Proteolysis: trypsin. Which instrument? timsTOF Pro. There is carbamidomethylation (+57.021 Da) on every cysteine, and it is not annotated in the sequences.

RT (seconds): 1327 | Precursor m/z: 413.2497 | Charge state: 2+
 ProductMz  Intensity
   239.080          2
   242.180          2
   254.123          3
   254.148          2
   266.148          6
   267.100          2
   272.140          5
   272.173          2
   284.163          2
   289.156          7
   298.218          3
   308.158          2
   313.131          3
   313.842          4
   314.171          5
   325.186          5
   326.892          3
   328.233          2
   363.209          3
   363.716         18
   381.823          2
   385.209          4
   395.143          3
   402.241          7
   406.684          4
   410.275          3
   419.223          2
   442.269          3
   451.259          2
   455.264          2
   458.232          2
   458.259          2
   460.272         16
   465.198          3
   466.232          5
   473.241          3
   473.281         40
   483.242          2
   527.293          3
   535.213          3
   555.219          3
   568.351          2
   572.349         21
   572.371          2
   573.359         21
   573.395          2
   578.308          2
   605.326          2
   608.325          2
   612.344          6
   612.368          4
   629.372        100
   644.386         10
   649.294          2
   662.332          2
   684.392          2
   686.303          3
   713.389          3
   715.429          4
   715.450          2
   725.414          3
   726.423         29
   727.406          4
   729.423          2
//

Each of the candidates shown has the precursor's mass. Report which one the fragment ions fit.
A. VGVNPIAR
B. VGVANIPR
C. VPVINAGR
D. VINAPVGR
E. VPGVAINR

VPGVAINR (E). Ion types: b and y; matched: 2 for A, 3 for B, 3 for C, 2 for D and 7 for E.

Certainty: high, 99%
Ions assigned:
y6: 629.372
y4: 473.281
y7: 726.423
y5: 572.349
y7^2: 363.716
y3: 402.241
y6-NH3: 612.344
internal PGVA: 325.186
b3: 254.148